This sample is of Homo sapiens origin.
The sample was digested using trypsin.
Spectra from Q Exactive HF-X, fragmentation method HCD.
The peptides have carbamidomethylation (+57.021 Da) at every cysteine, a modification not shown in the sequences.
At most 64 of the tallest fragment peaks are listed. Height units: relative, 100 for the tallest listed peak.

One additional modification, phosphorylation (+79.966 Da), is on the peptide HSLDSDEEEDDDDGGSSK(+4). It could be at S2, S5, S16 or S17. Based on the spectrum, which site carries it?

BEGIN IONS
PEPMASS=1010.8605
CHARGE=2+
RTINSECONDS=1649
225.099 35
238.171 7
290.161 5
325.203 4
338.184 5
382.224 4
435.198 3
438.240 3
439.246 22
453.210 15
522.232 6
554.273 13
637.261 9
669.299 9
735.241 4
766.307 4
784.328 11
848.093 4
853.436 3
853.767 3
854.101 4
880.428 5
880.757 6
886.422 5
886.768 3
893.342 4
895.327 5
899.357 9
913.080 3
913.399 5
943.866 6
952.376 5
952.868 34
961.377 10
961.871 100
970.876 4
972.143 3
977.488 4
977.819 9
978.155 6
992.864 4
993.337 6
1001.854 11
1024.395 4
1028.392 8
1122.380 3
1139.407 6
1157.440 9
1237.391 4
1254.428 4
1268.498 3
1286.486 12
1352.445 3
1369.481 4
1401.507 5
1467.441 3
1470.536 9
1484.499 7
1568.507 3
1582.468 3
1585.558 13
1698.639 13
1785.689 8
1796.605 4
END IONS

Agreement with b2 at 225.099, b3 at 338.184 and b4 at 453.210 is found for S5 but not for S2. y5 at 439.246, y6 at 554.273 and y12 at 1286.486 can be matched with the modification on S5, but not with it on S16. Localization to S5 is in line with y5 at 439.246, y6 at 554.273 and y12 at 1286.486; localization to S17 is not. Assigned site S5: HSLDS(ph)DEEEDDDDGGSSK(+4).

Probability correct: 99%
Fragment ions:
* 961.871 = prec-H3PO4(2+)
* 225.099 = b2
* 439.246 = y5
* 453.210 = b4
* 1698.639 = y16-H3PO4
* 554.273 = y6
* 1585.558 = y15-H3PO4
* 1286.486 = y12
* 1001.854 = prec-H2O(2+)
* 784.328 = y8
* 669.299 = y7
* 899.357 = y9
* 1470.536 = y14-H3PO4
* 637.261 = b6-H3PO4
* 1157.440 = y11
* 1785.689 = y17-H3PO4
* 1028.392 = y10
* 238.171 = y2
* 1484.499 = b13-H3PO4
* 522.232 = b5-H3PO4
* 1139.407 = b10-H3PO4
* 338.184 = b3
* 1401.507 = y13
* 1369.481 = b12-H3PO4
* 766.307 = b7-H3PO4
* 1024.395 = b9-H3PO4
* 735.241 = b6
* 382.224 = y4
* 325.203 = y3
* 893.342 = y17-H3PO4(2+)
* 1237.391 = b10
* 1796.605 = y16
* 1568.507 = y14
* 1582.468 = b13
* 1467.441 = b12
* 435.198 = b4-H2O